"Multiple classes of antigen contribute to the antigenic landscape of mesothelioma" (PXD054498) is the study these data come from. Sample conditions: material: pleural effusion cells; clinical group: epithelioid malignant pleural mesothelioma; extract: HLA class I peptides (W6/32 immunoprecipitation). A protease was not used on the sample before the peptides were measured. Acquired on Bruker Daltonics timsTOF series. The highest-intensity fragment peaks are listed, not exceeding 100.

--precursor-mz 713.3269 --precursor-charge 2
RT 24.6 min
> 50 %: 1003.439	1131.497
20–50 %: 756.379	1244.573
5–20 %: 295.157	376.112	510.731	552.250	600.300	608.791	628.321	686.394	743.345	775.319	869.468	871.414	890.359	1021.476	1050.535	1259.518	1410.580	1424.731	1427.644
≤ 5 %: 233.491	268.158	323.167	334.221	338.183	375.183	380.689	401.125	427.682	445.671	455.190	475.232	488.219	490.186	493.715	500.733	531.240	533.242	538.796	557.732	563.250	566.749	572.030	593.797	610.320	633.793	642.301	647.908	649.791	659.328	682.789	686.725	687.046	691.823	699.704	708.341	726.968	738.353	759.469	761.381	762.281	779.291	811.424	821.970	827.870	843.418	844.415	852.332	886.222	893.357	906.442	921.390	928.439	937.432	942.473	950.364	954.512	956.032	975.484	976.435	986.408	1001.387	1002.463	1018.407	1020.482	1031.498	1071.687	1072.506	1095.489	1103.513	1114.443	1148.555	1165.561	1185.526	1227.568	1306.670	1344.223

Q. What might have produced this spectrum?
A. MEDPKSSDIQLY (99%)

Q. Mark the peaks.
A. b10 (1131.497), b9 (1003.439), b11 (1244.573), b8 (890.359), y9 (1050.535), int PKSSDI (628.321), b7 (775.319), y2 (295.157), b3 (376.112), b11-NH3 (1227.568), b10-NH3 (1114.443), y10 (1165.561), y10-NH3 (1148.555), y6 (738.353), b9-NH3++ (493.715), b10-NH3++ (557.732), b8++ (445.671), b9-NH3 (986.408)

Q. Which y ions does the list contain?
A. y2, y6, y9 and y10.

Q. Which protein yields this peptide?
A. Inositol hexakisphosphate and diphosphoinositol-pentakisphosphate kinase 2 (PPIP5K2, O43314), residues 681 to 692.

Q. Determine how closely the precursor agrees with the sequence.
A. Error -7.1 ppm vs. calculated m/z 713.3319.